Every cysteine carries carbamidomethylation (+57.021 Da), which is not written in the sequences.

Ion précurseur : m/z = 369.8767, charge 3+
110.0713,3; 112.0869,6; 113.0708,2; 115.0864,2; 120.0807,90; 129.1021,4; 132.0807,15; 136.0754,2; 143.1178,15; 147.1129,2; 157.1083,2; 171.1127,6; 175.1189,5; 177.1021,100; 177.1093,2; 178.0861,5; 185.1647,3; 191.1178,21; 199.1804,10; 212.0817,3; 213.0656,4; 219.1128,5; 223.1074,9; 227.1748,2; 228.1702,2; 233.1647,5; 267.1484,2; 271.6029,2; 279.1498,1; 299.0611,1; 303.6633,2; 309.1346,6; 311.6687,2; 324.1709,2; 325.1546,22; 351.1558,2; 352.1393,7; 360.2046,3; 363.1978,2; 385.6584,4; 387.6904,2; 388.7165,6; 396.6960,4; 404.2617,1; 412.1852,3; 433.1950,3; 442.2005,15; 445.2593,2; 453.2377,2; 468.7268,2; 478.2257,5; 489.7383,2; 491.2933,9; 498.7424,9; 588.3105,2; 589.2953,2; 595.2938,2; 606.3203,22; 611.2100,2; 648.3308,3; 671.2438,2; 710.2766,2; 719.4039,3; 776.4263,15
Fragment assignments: 120.0807 F immonium, 606.3203 y5, 191.1178 a2, 776.4263 y7, 491.2933 y4, 112.0869 R-NH3 immonium, 388.7165 y7++, 219.1128 b2, 129.1021 y1-H2O, 719.4039 y6, 360.2046 y6++, 445.2593 y8++, 588.3105 y5-H2O, 589.2953 y5-NH3, 303.6633 y5++, 147.1129 y1, 404.2617 y3
Top hit: AFLGIDSTRK
Posterior probability: 0.99
Mods: none
Molecular formula: C49H82N14O15
Calculated mass: 1106.6084 Da
Precursor mass error: -0.1 ppm
Share of listed intensity explained: 39%
Backbone bonds with an ion: 7 of 9
Protein: Retinal-specific phospholipid-transporting ATPase ABCA4 (ABCA4, F1MWM0)
Residues: 347-356
Organism: Bos taurus
Measured neutral mass: 1106.608 Da
Residues whose order the peaks leave open: A1-F2, T8-R9

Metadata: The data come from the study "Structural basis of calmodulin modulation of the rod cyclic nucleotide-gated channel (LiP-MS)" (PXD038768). The sample derives from Bos taurus. Experimental condition: material: rod outer segment membranes. The sample was digested using trypsin. The fragmentation method was HCD, and the measurements were made on Orbitrap Exploris 480.